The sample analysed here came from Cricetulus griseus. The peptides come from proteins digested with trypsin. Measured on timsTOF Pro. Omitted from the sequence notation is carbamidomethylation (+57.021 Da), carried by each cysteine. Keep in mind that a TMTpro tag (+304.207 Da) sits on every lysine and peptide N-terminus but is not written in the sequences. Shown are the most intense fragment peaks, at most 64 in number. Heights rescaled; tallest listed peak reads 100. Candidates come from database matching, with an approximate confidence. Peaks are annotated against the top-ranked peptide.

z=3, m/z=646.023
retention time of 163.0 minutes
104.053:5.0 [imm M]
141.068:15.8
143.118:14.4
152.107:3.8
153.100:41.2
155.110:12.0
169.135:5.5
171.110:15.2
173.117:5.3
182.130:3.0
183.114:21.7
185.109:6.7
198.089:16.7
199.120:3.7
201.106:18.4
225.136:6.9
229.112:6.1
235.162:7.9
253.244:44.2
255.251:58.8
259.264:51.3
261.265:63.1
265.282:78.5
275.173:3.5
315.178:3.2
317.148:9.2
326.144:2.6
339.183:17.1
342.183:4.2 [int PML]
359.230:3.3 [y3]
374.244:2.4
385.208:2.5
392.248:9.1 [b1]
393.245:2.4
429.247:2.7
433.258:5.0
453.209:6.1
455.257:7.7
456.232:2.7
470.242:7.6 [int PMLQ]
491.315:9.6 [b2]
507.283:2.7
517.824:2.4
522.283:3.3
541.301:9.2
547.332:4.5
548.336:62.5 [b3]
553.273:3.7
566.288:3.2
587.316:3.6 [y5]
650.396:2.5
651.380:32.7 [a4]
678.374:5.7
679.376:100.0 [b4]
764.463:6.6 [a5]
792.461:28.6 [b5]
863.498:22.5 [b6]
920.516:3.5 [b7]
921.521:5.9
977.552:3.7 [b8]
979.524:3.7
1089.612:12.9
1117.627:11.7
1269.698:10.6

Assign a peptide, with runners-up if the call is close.
SVGMIAGGTGITPMLQV
Confidence in the match: secure

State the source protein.
NADH-cytochrome b5 reductase (H671_2g7251, A0A061IGK9), residues 208 to 224 (not unique: other genes encoding it, 1).

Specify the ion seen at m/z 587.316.
Assignment for m/z 587.316: y5, i.e. the last 5 residues (PMLQV), charge 1+.

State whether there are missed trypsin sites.
Missed sites: 0.

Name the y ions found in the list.
y3 and y5.